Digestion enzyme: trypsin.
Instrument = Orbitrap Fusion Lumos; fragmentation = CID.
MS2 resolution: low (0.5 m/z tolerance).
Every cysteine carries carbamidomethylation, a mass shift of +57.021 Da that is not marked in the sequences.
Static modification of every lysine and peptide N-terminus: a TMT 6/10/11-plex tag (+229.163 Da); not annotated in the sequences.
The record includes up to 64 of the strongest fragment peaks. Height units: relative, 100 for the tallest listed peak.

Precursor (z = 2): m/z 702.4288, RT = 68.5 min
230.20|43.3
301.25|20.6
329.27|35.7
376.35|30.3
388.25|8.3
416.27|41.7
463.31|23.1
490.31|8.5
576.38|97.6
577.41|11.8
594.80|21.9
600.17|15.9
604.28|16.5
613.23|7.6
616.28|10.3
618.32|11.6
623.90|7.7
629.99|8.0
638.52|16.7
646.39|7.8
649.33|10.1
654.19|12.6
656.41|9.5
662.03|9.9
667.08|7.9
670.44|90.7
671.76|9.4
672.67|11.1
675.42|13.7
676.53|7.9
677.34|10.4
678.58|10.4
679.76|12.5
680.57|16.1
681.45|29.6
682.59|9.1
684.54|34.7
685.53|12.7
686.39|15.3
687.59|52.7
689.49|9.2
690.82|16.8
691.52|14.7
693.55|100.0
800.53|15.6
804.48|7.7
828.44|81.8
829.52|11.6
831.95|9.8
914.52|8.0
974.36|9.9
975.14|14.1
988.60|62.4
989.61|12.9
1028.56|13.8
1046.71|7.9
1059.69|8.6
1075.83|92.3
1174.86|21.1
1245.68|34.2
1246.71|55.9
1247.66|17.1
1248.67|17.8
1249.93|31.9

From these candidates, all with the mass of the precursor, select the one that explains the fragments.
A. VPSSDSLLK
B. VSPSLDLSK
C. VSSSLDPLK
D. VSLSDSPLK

Option B.

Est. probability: 99%
Interpreted peaks:
  301.25 a1
  329.27 b1
  376.35 y1
  388.25 a2
  416.27 b2
  463.31 y2
  576.38 y3
  577.41 y3 13C
  691.52 y4
  693.55 precursor-H2O++
  804.48 y5
  828.44 b6
  829.52 b6 13C
  988.60 y7
  989.61 y7 13C
  1028.56 b8